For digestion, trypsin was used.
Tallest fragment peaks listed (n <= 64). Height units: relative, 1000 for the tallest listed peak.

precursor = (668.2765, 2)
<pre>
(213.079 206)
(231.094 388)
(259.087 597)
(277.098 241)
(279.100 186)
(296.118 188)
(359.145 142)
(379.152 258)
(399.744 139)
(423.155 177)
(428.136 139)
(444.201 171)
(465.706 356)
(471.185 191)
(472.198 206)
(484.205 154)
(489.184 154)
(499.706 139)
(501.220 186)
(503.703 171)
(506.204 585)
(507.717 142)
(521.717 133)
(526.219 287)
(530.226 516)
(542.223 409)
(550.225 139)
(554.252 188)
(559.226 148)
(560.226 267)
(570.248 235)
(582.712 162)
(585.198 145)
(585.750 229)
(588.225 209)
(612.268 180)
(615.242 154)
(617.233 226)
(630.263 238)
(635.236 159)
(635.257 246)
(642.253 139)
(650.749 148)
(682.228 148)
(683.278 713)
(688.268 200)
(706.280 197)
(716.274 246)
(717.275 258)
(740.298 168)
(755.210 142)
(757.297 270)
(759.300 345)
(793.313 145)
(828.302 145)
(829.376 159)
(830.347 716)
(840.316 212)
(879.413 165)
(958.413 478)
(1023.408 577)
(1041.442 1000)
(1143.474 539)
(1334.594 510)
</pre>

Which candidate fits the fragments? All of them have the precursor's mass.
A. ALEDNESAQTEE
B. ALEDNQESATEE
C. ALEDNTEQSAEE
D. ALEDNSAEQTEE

Answer: D, ALEDNSAEQTEE.

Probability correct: 0.99
Peak labels:
1041.442  b10-H2O
830.347  b8
259.087  y2-H2O
506.204  y4
958.413  b9
526.219  b5-NH3
635.257  y5
277.098  y2
630.263  b6
617.233  y5-H2O
472.198  internal LEDN
688.268  y6-H2O
706.280  y6
612.268  b6-H2O
489.184  y4-NH3
793.313  y7